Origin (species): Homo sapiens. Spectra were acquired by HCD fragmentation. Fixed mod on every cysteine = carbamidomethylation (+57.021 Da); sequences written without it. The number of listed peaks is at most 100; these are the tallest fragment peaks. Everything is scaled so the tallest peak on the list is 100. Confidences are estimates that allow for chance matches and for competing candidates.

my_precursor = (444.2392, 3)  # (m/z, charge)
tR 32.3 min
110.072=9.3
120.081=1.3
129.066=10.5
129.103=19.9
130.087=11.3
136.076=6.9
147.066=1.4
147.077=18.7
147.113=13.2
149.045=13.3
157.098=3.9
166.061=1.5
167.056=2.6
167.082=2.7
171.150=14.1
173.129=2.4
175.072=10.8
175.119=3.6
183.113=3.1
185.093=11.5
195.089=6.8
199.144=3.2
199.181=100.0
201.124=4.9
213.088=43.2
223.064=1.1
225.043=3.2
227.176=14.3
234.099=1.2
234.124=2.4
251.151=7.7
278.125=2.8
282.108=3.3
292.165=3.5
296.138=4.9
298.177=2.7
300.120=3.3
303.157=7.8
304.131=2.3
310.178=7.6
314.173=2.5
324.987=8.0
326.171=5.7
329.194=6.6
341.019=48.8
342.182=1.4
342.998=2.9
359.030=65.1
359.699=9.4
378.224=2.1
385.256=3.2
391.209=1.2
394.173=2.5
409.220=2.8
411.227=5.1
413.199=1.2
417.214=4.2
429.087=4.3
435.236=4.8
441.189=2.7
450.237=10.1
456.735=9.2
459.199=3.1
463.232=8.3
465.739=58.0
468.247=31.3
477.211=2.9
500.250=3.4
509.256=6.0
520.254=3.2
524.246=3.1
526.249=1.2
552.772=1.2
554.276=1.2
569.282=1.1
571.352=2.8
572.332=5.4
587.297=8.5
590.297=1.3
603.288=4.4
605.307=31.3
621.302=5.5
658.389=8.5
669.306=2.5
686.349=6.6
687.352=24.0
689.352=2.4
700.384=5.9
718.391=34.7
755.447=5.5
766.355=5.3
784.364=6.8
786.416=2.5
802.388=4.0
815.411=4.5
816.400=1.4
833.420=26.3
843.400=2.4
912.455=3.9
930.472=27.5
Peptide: LISSPDIHGTYK
Posterior probability: 99%
Other candidates: -
PTMs: none
Chemical formula: C60H95N15O19
Precursor error: +2.2 ppm
Source protein: Pigment epithelium-derived factor (SERPINF1, P36955)
Residues: 112-123
Organism: Homo sapiens
Stretches of unproven order: none
Fragment matches: 110.072 (imm(H)); 129.103 (y1-H2O); 130.087 (y1-NH3); 136.076 (imm(Y)); 147.077 (y2-NH3 2+); 147.113 (y1); 157.098 (internal-SP-CO); 167.082 (internal-SP-H2O); 173.129 (internal-IS-CO); 175.072 (internal-SS); 183.113 (internal-IS-H2O); 185.093 (internal-SP); 195.089 (internal-HG); 199.181 (a2); 201.124 (internal-IS); 213.088 (internal-PD); 227.176 (b2); 251.151 (internal-IH); 278.125 (internal-HGT-H2O); 282.108 (internal-SPD-H2O); 292.165 (y2-H2O); 296.138 (internal-HGT); 300.120 (internal-SPD); 303.157 (y5 2+); 310.178 (y2); 326.171 (internal-PDI); 359.699 (y6 2+); 409.220 (internal-IHGT); 411.227 (y3); 417.214 (y7 2+); 450.237 (y4-H2O); 456.735 (y8-H2O 2+); 459.199 (internal-HGTY); 463.232 (internal-PDIH); 465.739 (y8 2+); 468.247 (y4); 500.250 (y9-H2O 2+); 509.256 (y9 2+); 520.254 (internal-PDIHG); 552.772 (y10 2+); 587.297 (y5-H2O); 605.307 (y5); 621.302 (internal-PDIHGT); 700.384 (y6-H2O); 718.391 (y6); 815.411 (y7-H2O); 833.420 (y7); 912.455 (y8-H2O); 930.472 (y8)